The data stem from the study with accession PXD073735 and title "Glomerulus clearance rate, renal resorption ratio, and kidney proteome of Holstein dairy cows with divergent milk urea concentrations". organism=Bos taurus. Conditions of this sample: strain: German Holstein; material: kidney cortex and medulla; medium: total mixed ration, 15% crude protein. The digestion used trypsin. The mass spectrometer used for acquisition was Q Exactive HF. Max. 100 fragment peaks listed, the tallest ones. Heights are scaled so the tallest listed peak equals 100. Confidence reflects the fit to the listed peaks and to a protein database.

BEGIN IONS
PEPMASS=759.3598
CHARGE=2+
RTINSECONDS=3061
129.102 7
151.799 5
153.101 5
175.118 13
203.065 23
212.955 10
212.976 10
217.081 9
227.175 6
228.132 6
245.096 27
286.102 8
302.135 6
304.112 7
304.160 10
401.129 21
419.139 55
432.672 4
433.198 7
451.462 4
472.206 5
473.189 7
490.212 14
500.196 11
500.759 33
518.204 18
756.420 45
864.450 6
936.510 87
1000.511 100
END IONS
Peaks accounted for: {"175.118": "y1", "304.160": "y2", "433.198": "y3", "756.420": "y6", "1000.511": "y8", "500.759": "y8^2", "203.065": "b2", "304.112": "b3", "419.139": "b4", "518.204": "b5", "936.510": "y8-CH4SO", "286.102": "b3-H2O", "401.129": "b4-H2O", "500.196": "b5-H2O", "490.212": "a5", "217.081": "internal DT", "227.175": "internal LI", "245.096": "internal PM[Oxidation]"}
Hits:
  SDTDVPM[Oxidation]PLIEER, 0.99
Modifications: oxidation on M7; Formula: C63H104N16O25S; Theoretical neutral mass: 1516.7079 Da; Mass error: -1.9 ppm; Organism: Bos taurus